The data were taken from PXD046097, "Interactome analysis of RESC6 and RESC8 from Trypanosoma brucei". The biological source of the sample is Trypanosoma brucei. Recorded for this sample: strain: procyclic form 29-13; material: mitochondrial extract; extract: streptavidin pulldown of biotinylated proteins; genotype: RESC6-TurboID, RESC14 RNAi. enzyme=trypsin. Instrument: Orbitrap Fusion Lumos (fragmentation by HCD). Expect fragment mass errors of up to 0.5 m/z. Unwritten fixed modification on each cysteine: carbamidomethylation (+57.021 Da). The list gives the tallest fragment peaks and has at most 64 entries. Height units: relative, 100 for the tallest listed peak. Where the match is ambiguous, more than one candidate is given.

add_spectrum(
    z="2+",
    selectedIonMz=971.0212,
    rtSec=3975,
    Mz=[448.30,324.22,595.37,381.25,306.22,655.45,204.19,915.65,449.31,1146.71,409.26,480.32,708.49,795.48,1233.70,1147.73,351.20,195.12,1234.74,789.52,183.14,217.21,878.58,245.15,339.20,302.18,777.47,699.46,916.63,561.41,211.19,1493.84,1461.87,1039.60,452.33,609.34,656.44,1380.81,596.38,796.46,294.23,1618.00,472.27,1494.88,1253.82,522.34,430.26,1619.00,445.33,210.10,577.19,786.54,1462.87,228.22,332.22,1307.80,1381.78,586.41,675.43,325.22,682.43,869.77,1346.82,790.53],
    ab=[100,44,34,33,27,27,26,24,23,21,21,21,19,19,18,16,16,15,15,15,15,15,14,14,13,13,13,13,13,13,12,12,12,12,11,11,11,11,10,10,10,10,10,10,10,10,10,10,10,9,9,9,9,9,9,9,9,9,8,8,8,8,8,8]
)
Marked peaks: {"204.19": "y2", "351.20": "y3", "448.30": "y4", "561.41": "y5", "675.43": "y6", "789.52": "y7", "1146.71": "y10", "1233.70": "y11", "1346.82": "y12", "1461.87": "y13", "1618.00": "y15", "324.22": "b3", "381.25": "b4", "480.32": "b5", "595.37": "b6", "708.49": "b7", "795.48": "b8", "1039.60": "b10", "1380.81": "b13", "1493.84": "b14", "430.26": "y4-18", "306.22": "b3-18", "777.47": "b8-18", "452.33": "a5", "449.31": "y4 iso1", "596.38": "b6 iso1", "790.53": "y7 iso1", "796.46": "b8 iso1", "1147.73": "y10 iso1", "1234.74": "y11 iso1", "1381.78": "b13 iso1", "1462.87": "y13 iso1", "1494.88": "b14 iso1", "1619.00": "y15 iso1"}
Best candidate: SVHGVDISPFINNLPFGK [very strong]
Modifications: none; Calculated mass: 1940.0156 Da; Precursor mass error: +6.3 ppm; Cleavages seen: 13 of 17; From protein: Mitochondrial RNA binding complex 1 subunit (Tb03.30P12.70, Q57ZF2); Protein's organism: Trypanosoma brucei; Stretches of unproven order: S1-H3, P9-F10, G17-K18